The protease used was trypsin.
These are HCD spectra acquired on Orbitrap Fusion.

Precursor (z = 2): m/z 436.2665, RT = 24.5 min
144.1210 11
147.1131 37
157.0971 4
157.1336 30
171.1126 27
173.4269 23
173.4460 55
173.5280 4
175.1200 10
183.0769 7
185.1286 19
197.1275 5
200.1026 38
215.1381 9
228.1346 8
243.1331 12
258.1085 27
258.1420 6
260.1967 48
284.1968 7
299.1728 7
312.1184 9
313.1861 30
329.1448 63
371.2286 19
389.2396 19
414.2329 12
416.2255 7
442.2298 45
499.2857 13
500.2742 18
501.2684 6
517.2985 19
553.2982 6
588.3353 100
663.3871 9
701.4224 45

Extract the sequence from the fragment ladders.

Precursor (2+) at m/z 436.2665: neutral mass 870.518 Da.

y series, read from the C-terminus, beginning at water plus a proton (19.018):
y1 147.1131: +128.0953 = K
y2 260.1967: +113.0836 = L/I
y3 389.2396: +129.0429 = E
y4 517.2985: +128.0589 = Q
y5 588.3353: +71.0368 = A
y6 701.4224: +113.0871 = L/I
From: last y ion; to: whole peptide (MH+); difference: 170.10 = a gap consistent with A + V, or G + L/I

For the b series, read from the N-terminus and start from a proton (1.007):
b2 171.1126: +170.1053 = a gap consistent with A + V, or G + L/I
b3 284.1968: +113.0842 = L/I

Combined: [170.1053]LAQELK. These steps give only the mass of each gap. I and L are not distinguished.

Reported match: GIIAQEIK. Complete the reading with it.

170.1053: GI, 170.106 by calculation
Whole peptide: calculated 870.517 Da, measured 870.518.

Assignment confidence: high
Peak assignments:
* 147.1131 = y1
* 157.1336 = IA-CO internal
* 171.1126 = b2
* 185.1286 = IA internal
* 200.1026 = AQ internal
* 215.1381 = EI-CO internal
* 243.1331 = EI internal
* 258.1085 = QE internal
* 260.1967 = y2
* 284.1968 = b3
* 313.1861 = IAQ internal
* 329.1448 = AQE internal
* 371.2286 = y3-H2O
* 389.2396 = y3
* 442.2298 = IAQE internal
* 499.2857 = y4-H2O
* 500.2742 = y4-NH3
* 517.2985 = y4
* 588.3353 = y5
* 701.4224 = y6